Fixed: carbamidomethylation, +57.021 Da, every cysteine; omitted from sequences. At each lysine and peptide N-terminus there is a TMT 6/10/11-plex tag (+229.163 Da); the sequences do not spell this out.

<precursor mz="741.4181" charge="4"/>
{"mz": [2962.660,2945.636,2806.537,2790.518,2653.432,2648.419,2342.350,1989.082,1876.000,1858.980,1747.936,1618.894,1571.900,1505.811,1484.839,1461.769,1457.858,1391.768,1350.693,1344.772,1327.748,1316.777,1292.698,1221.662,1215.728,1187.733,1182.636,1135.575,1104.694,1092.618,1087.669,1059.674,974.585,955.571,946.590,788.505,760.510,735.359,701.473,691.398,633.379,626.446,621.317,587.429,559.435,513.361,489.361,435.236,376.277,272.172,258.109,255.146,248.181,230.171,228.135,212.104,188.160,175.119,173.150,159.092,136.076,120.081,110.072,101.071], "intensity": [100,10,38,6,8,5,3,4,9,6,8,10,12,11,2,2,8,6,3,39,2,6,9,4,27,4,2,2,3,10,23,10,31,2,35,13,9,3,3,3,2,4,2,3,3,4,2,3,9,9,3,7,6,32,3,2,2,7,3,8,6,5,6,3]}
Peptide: KGGSWIQEINVAEKNWYPR - 99%
Formula: C128[13C]12H215N32[15N]3O35
Calculated monoisotopic mass: 2961.6433 Da
Error: -0.0 ppm
Intensity explained: 80%
Backbone bonds with an ion: 17 of 18
Taxon: Homo sapiens
Order not shown by the fragments: none
What each peak is:
101.07 → imm. Q
136.08 → imm. Y
159.09 → imm. W
175.12 → y1
228.14 → internal IN
230.17 → intact tag
255.15 → y2-NH3
258.11 → internal QE
272.17 → y2
435.24 → y3
559.44 → a1
587.43 → b1
621.32 → y4
626.45 → b2-H2O
701.47 → b3
735.36 → y5
760.51 → a4
788.51 → b4
946.59 → a5
974.59 → b5
1059.67 → a6
1087.67 → b6
1092.62 → y6
1187.73 → a7
1215.73 → b7
1221.66 → y7
1292.70 → y8
1316.78 → a8
1327.75 → b8-NH3
1344.77 → b8
1391.77 → y9
1457.86 → b9
1505.81 → y10
1571.90 → b10
1618.89 → y11
1747.94 → y12
1858.98 → y13-NH3
1876.00 → y13
1989.08 → y14
2342.35 → b15
2962.66 → parent

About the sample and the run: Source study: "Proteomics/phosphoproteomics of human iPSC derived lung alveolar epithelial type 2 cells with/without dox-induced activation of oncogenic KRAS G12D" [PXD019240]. The sample was taken from Homo sapiens. Sample conditions: strain: iPSC line with NKX2-1 GFP and SFTPC tdTomato reporters; material: iPSC-derived alveolar epithelial type 2 cells; genotype: doxycycline-inducible KRAS G12D in AAVS1; extract: whole proteome; tmt mix: doxycycline vs vehicle. Proteolytic enzyme: trypsin. Data acquired on Q Exactive HF-X. Peaks come from MaxQuant's processed lists, in which most multiply charged fragments are given as 1+.